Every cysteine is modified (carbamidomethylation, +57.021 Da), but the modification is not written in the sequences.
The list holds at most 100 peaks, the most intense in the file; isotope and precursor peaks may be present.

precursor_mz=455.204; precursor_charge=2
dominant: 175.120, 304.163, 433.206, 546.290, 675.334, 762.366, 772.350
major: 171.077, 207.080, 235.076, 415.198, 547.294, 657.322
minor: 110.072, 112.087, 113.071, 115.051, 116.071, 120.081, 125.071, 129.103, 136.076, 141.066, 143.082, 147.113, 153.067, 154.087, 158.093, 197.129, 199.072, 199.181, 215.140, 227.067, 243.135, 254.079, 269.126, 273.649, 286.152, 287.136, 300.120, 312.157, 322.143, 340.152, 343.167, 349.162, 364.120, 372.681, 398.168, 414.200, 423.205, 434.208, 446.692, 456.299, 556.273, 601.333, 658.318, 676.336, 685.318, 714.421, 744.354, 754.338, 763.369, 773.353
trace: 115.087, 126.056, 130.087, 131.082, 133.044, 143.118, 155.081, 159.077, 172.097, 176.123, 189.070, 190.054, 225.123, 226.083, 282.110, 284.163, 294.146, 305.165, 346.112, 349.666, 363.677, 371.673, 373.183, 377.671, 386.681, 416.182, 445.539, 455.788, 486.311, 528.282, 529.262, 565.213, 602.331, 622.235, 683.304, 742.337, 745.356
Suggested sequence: M[+15.9949]SELEER - 99%
Mods: oxidation on M1
Calculated monoisotopic mass: 908.3909 Da
Share of listed intensity explained: 62%
Observed mass: 908.393 Da
Assignments: y4+ (546.290); y3+ (433.206); y2+ (304.163); y6+ (762.366); y5+ (675.334); y1+ (175.120); b2-CH4SO+ (171.077); b2+ (235.076); a2+ (207.080); y5-H2O+ (657.322); y3-H2O+ (415.198); y4+ M+1 (547.294); y6-H2O++ (372.681); y6+ M+1 (763.369); y5+ M+1 (676.336); y1-NH3+ (158.093); b3+ (364.120); y3+ M+1 (434.208); y6-H2O+ (744.354); precursor-CH4SO++ (423.205); y2-NH3+ (287.136); precursor-NH3++ (446.692); b3-CH4SO+ (300.120); immonium R-NH3 (112.087); y2-H2O+ (286.152); internal-EL (243.135); y4++ (273.649); internal-EL-CO (215.140); y2+ M+1 (305.165); y6-H2O++ M+1 (373.183); y3-NH3+ (416.182); y4-NH3+ (529.262); y4-H2O+ (528.282); y6-H2O+ M+1 (745.356); b3-H2O+ (346.112); y1+ M+1 (176.123); internal-EL-H2O (225.123)

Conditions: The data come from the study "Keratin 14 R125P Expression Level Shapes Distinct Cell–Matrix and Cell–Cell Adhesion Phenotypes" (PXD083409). Taxonomy: Homo sapiens. Recorded for this sample: material: integrin adhesion complexes from keratinocytes; time: 72 h culture; extract: DTBP-crosslinked integrin adhesion complex isolation, in-gel trypsin digestion. The sample was digested using trypsin. Acquired on Q Exactive HF.